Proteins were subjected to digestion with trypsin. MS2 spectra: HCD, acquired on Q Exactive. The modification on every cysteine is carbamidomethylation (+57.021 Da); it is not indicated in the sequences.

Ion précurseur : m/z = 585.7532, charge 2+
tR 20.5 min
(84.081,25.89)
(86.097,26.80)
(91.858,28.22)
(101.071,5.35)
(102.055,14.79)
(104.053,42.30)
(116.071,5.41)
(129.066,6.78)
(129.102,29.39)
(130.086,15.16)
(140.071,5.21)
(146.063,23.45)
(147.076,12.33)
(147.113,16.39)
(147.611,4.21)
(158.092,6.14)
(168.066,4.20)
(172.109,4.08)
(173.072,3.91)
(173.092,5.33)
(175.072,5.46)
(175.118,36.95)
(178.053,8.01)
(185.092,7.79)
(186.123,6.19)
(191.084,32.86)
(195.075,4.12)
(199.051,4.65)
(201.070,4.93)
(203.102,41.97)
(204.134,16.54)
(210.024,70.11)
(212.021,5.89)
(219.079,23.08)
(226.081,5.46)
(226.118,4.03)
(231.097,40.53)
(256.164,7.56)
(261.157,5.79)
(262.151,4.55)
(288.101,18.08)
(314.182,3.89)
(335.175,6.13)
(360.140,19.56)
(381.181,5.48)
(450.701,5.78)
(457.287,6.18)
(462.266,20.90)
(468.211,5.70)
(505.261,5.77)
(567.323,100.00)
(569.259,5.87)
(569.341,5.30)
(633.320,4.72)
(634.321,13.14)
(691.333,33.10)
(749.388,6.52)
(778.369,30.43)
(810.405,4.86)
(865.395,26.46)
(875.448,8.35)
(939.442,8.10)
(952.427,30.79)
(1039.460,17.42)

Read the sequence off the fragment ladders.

For the precursor at m/z 585.7532 in charge state 2+, the neutral mass is 1169.492 Da.

y ions, from the C-terminus, starting at water plus a proton (19.018):
y1 175.118: +156.100 = R
y2 262.151: +87.033 = S
y4 462.266: +200.115 = a gap consistent with L/I + S, or T + V
y6 634.321: +172.055 = a gap consistent with D + G
y7 691.333: +57.012 = G
y8 778.369: +87.036 = S
y9 865.395: +87.026 = S
y10 952.427: +87.032 = S
y11 1039.460: +87.033 = S
From the final y ion to the full peptide (MH+): 131.04 = M

Result: MSSSSG(172.055 Da)(200.115 Da)SR, incomplete where a mass is shown.

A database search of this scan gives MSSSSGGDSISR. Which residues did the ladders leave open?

172.055 Da is GD, whose residues add up to 172.048.
200.115 Da is SI, whose residues add up to 200.116.
Total: 1169.498 Da calculated, 1169.492 Da from the precursor.

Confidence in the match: confident
Fragment assignments: y1 at 175.118, y2 at 262.151, y4 at 462.266, y6 at 634.321, y7 at 691.333, y8 at 778.369, y9 at 865.395, y10 at 952.427, y11 at 1039.460, b2 at 219.079, y1-NH3 at 158.092, y8-NH3^2+ at 381.181, y10-NH3^2+ at 468.211, b2-H2O at 201.070, b3-H2O at 288.101, a2 at 191.084, imm. L/I at 86.097, imm. M at 104.053
Another precursor seems to contribute: TEELQTSSM(+15.99)K, 2+, precursor 585.27. Ions: y1 at 147.113, b2 at 231.097, b3 at 360.140, y5 at 569.259, y7 at 810.405, y8 at 939.442